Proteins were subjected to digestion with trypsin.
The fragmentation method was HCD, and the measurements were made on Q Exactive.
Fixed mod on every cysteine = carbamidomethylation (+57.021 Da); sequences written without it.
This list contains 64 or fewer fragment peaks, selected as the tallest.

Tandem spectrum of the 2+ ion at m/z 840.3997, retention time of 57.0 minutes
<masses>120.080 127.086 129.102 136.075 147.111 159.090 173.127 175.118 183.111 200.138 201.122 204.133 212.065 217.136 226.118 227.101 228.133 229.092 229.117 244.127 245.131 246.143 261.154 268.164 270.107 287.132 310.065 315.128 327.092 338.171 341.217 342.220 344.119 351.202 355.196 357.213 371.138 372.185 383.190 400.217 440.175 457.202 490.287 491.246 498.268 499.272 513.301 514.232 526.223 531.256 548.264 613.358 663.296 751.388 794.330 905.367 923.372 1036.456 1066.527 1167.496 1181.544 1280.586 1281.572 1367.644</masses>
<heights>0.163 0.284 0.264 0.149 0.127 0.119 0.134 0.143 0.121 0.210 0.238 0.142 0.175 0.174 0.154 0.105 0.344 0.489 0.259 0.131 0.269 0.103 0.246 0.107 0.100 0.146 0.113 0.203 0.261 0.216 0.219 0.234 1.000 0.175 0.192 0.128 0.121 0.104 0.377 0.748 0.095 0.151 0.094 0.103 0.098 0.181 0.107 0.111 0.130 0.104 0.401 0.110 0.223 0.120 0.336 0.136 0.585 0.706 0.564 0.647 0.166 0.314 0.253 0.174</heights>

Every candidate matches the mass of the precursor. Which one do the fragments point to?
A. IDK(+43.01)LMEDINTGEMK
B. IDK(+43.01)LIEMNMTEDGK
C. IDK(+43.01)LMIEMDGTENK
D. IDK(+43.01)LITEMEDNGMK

It is C, IDK(+43.01)LMIEMDGTENK. Matched fragment ions of the b and y series: 7 for A, 8 for B, 13 for C and 6 for D.

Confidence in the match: fairly high
Labelled peaks: 400.217 (b3+) | 1036.456 (y9+) | 1167.496 (y10+) | 923.372 (y8+) | 548.264 (y5+) | 383.190 (b3-NH3+) | 794.330 (y7+) | 1280.586 (y11+) | 129.102 (y1-H2O+) | 229.117 (b2+) | 261.154 (y2+) | 201.122 (a2+) | 663.296 (y6+) | 905.367 (y8-H2O+) | 244.127 (y2-NH3+) | 147.111 (y1+) | 513.301 (b4+) | 372.185 (y3-H2O+) | 531.256 (int(DK(+43.01)LM)) | 491.246 (y4+)